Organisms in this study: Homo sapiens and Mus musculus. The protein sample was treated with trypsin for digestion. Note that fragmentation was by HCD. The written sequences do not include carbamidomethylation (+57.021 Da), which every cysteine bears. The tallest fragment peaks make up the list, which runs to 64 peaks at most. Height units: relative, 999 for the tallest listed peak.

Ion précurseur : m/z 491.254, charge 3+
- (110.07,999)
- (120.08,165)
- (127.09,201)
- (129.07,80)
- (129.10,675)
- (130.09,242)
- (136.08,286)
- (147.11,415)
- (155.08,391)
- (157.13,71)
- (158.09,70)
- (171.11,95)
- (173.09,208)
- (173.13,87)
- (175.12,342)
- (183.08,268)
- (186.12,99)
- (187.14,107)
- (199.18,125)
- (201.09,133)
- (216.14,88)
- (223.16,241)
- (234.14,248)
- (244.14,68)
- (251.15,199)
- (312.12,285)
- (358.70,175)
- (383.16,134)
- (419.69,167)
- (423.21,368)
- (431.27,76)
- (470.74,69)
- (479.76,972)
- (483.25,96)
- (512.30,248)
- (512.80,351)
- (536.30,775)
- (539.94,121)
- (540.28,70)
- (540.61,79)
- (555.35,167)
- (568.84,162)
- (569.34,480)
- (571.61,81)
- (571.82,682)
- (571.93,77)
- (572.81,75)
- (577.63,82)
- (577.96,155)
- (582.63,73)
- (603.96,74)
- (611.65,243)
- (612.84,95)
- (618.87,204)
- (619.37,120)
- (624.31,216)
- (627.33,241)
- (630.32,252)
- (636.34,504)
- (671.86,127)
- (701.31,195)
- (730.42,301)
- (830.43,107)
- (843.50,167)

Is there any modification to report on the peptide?
No, none.

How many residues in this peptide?
Residue count: 13.

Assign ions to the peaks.
158.09 (y1-NH3); 173.09 (a2); 175.12 (y1); 183.08 (b2-H2O); 201.09 (b2); 312.12 (b3-H2O); 358.70 (y6++); 383.16 (b4-H2O); 423.21 (y7++); 479.76 (y8++); 536.30 (y9++); 540.28 (b10-H2O++); 571.82 (y10++); 627.33 (b6); 636.34 (y11++); 671.86 (y12++)

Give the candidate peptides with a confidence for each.
1. EAEALIERGQAER (99%)

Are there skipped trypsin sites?
The sequence shows 1: after R8.